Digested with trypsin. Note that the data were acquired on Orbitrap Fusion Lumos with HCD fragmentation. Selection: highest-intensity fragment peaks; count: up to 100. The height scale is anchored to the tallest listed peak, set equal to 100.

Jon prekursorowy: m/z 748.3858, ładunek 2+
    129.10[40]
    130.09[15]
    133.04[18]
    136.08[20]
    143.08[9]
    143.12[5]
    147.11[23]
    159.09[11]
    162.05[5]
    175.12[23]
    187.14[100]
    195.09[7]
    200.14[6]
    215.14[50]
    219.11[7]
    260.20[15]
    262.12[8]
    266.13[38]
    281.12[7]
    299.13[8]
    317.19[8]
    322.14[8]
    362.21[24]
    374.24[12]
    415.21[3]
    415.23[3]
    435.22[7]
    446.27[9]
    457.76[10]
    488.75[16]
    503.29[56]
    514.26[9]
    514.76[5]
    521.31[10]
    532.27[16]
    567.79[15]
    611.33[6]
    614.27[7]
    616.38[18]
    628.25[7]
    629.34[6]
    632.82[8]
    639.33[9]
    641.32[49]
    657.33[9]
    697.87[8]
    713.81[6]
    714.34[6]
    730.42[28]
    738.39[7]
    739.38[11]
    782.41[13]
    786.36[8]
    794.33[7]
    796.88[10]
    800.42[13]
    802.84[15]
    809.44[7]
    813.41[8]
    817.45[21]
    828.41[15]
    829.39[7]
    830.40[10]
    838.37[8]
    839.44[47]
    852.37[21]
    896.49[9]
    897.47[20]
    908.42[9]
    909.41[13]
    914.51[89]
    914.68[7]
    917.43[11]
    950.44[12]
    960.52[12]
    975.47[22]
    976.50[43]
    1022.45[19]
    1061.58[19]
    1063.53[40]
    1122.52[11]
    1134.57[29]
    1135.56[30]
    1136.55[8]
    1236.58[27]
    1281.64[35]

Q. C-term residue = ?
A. K, that is, lysine.

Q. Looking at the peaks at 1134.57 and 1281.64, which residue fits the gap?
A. Here the gap is 147.07, a match for phenylalanine (F) with its residue mass of 147.07.

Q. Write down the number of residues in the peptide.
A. Number of residues: 13.

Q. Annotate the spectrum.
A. a2 = 187.14, y4-H2O = 503.29, b2 = 215.14, y11++ = 641.32, y7 = 839.44, y8 = 976.50, y1-H2O = 129.10, y9 = 1063.53, y11 = 1281.64, y10 = 1134.57, b11 = 1236.58, b3 = 362.21, y1 = 147.11, b9 = 975.47, y8++ = 488.75, y9++ = 532.27, b8 = 828.41, y10++ = 567.79, y2 = 260.20, y1-NH3 = 130.09, y6 = 782.41, y3 = 374.24, b10 = 1122.52, p-H2O++ = 739.38, y4 = 521.31, b6-H2O = 639.33, b6 = 657.33, internal-NF = 262.12, y11-NH3++ = 632.82, y12++ = 697.87, internal-FA = 219.11, internal-HG = 195.09, a6 = 629.34

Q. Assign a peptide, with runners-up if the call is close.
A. TIFASHGNFFNIK (confidence 99%)

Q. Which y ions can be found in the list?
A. y1, y2, y3, y4, y6, y7, y8, y9, y10, y11 and y12.

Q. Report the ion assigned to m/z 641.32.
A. The ion observed at m/z 641.32 is y11++. It represents the last 11 residues (FASHGNFFNIK), charge 2+.

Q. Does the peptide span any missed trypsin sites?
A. No site was missed.

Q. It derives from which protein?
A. Fat storage-inducing transmembrane protein 1 (Fitm1, Q91V79), residues 78 to 90.